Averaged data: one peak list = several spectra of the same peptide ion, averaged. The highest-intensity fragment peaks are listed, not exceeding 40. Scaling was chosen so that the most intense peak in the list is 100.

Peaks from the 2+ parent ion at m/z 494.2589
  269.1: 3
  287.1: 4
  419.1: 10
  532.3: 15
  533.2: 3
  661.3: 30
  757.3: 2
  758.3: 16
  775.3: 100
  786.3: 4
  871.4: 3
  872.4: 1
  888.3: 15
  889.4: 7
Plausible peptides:
1. VINELDER: 0.99
Formula: C41H70N12O16; Intensity explained: 97%; Backbone bonds with an ion: 5 of 7; Order not shown by the fragments: D6-R8
Peak identities: 287.1 -> y2-NH3 | 419.1 -> y3 | 532.3 -> y4 | 533.2 -> y4 M+1 | 661.3 -> y5 | 757.3 -> y6-H2O | 758.3 -> y6-NH3 | 775.3 -> y6 | 871.4 -> y7-NH3 | 872.4 -> y7-NH3 M+1 | 888.3 -> y7 | 889.4 -> y7 M+1

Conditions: Sampled organism(s): Zea mays. The data were collected using HCD fragmentation. Fragment m/z values are accurate only to about 0.5.